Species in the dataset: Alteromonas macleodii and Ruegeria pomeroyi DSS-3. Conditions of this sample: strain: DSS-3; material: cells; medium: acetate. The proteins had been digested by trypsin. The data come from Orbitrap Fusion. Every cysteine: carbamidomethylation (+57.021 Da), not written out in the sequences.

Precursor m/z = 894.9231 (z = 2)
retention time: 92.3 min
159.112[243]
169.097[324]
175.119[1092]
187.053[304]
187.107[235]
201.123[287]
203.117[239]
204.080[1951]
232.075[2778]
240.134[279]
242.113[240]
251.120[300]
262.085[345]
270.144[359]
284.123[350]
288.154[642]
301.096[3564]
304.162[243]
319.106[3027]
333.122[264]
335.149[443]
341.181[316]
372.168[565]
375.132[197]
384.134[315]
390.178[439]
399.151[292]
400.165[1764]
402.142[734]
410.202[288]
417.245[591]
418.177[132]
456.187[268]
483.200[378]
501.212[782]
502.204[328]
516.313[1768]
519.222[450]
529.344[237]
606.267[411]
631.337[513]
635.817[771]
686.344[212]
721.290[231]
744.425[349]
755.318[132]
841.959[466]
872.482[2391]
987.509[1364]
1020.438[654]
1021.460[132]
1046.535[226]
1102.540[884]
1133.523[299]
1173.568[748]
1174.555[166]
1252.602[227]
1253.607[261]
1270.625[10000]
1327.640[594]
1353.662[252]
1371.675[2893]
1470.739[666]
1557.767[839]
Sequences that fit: {"CASVTPADDGALDVLER": 0.99}
Elemental formula: C73H121N21O29S; Error: -2.4 ppm; Explained intensity: 82%; Bond coverage: 14 of 16; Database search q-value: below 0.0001; From protein: Succinyl-diaminopimelate desuccinylase (dapE, Q5LN80); Species: Ruegeria pomeroyi; Precursor neutral mass: 1787.832 Da; Order not fixed by the main ion series: C1-A2, G10-A11
Ion assignments: y12 1270.625, b3-H2O 301.096, b3 319.106, y13 1371.675, b2 232.075, y8 872.482, a2 204.080, y4 516.313, b4-H2O 400.165, y9 987.509, y1 175.119, y10 1102.540, y15 1557.767, b5-H2O 501.212, y12++ 635.817, y11 1173.568, y14 1470.739, int(SVT) 288.154, y3 417.245, y5 631.337, b5 519.222, a4 390.178, int(TPA) 270.144, int(PAD) 284.123, y6 744.425, int(PA) 169.097, int(PADD) 399.151, int(VT) 201.123, y12-NH3 1253.607, y13-H2O 1353.662, int(SV-CO) 159.112, y2 304.162, int(SV) 187.107, y13++ 686.344, b4 418.177